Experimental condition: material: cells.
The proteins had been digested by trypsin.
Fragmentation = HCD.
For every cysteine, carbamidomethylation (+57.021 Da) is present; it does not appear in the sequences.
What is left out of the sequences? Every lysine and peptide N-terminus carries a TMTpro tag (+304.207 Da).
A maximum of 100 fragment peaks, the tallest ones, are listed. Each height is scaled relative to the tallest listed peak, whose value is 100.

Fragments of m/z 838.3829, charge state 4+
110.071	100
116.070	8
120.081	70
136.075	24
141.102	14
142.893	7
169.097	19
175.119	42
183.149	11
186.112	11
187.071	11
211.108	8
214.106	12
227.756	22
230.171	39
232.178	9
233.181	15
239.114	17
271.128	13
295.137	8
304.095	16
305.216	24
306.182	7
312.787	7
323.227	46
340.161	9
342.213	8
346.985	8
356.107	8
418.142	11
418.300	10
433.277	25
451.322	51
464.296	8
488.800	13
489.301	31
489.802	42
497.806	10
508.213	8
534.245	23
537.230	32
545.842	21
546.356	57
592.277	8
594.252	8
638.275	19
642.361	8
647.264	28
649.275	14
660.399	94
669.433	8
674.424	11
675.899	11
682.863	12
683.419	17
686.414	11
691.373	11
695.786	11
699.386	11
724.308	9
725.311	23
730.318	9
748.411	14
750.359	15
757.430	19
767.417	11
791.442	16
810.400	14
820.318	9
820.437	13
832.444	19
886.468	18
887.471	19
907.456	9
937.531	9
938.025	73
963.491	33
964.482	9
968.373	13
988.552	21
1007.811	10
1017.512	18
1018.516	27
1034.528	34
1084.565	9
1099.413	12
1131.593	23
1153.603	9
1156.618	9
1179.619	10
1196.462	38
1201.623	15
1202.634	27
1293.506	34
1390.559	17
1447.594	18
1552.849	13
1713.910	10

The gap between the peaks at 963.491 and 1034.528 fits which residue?
A gap of 71.037 fits alanine (A), residue mass 71.037.

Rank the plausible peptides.
GAINMGDAFSPAPAGNQGPPPMMGMN(+0.98)MNNR
Confidence: 0.90
Also possible: GAINMGDAFSPAPAGNQGPPPMMGMNMNN(+0.98)R, 0.05
The doubt is over which residue is modified.

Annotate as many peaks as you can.
175.12 y1 +R | 534.25 y4 +MNN | 649.28 y5 +N(+0.98) | 968.37 y8 +MGM | 1099.41 y9 +M | 1196.46 y10 +P | 1293.51 y11 +P | 647.26 y11 2+ | 1390.56 y12 +P | 695.79 y12 2+ | 1447.59 y13 +G | 724.31 y13 2+ | 730.32 y28 4+ | 433.28 b2 +GA | 546.36 b3 +I | 660.40 b4 +N | 791.44 b5 +M | 963.49 b7 +GD | 1034.53 b8 +A | 820.32 y7-NH3 | 1017.51 b8-NH3 | 304.10 int(MGD) | 340.16 int(PAGN) | 418.14 int(NMGD) | 120.08 F immonium | 305.22 tag ion